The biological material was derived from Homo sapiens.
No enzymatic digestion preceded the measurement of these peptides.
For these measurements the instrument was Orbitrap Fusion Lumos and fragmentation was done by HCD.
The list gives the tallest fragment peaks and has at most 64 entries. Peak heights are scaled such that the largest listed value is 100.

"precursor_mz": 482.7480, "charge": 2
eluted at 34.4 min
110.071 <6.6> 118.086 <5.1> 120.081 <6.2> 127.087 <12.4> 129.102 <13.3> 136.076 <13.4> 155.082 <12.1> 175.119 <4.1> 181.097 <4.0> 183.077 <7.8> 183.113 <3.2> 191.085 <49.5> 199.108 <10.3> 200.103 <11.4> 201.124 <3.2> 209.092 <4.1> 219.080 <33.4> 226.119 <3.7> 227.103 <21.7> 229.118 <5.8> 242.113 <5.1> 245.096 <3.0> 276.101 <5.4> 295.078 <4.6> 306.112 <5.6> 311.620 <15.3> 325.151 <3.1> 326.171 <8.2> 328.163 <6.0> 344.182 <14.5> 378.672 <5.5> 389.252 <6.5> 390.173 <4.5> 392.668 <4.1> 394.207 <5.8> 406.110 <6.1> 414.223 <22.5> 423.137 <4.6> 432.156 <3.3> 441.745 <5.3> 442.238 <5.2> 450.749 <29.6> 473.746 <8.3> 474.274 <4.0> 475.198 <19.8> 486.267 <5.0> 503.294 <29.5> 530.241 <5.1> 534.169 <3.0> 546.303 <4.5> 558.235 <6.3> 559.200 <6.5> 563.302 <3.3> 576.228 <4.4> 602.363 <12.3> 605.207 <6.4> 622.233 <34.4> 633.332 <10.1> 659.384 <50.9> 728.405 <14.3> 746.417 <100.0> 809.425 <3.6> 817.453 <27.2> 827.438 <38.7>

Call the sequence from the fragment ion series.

The neutral mass is 963.481 Da for the 2+ precursor at m/z 482.7480.

y series, read from the C-terminus, starting from water plus a proton (19.018):
y? 389.252: +370.234 = a gap that this step does not resolve
y? 503.294: +114.042 = N
y? 602.363: +99.069 = V
y? 659.384: +57.021 = G
y? 746.417: +87.033 = S
y? 817.453: +71.036 = A
What remains between the final y ion and the whole peptide (MH+)? 147.04 = M(+15.99)

Here is the b series, read from the N-terminus and starting from a proton (1.007):
b2 219.080: +218.073 = a gap that fits A + M(+15.99), or M + S (order open)
b3 306.112: +87.032 = S

Partial sequence: M[+15.9949]ASGVN[370.234].

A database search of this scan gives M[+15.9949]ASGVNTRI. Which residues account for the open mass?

- TRI: calculated 370.233, observed 370.234
Calculated mass 963.481 Da; observed 963.481 Da.

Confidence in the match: 0.99
What each peak is: b2-CH4SO 155.082, a2 191.085, b2 219.080, b3-CH4SO 242.113, b3 306.112, y3 389.252, prec-CH4SO++ 450.749, prec-H2O++ 473.746, y4-NH3 486.267, y4 503.294, b6-H2O 558.235, y5 602.363, y6 659.384, y7-H2O 728.405, y7 746.417, y8 817.453